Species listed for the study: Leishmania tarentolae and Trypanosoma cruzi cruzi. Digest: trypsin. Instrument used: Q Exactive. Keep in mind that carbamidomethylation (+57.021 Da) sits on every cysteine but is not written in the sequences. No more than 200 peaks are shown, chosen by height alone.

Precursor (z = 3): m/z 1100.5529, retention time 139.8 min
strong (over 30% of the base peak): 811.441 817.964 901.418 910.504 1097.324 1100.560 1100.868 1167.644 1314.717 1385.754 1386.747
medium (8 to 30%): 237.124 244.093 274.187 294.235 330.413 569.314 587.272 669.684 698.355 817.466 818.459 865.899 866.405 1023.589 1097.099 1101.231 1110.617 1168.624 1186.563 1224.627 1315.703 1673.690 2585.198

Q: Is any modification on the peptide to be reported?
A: No, nothing to report.

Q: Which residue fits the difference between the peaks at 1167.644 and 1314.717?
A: Gap: 147.073 | Match: phenylalanine (F) | Residue mass: 147.068

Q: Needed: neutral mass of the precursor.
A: Result 3298.637 Da; calc: (m/z − 1.00728) × 3.

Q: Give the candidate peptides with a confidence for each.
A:
#1 NETLEKGEGIDWGTAEALAFGSLVLEGTHVR 99%

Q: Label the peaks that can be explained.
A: 244.09 b2, 274.19 y2, 569.31 y5, 587.27 b5, 698.36 y6, 811.44 y7, 865.90 b16++, 866.41 b16++ iso1, 901.42 b8, 910.50 y8, 1023.59 y9, 1100.56 prec+++, 1110.62 y10, 1167.64 y11, 1186.56 b11, 1314.72 y12, 1385.75 y13, 1386.75 y13 iso1

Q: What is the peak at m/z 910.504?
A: The ion observed at m/z 910.504 is y8. It represents the last 8 residues (VLEGTHVR), charge 1+.

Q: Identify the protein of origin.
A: oxoglutarate dehydrogenase (succinyl-transferring) (C3747_85g203, A0A2V2WJP5, Trypanosoma cruzi), residues 645 to 675 (other genes whose proteins hold it: 1).

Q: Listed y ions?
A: y2, y5, y6, y7, y8, y9, y10, y11, y12 and y13.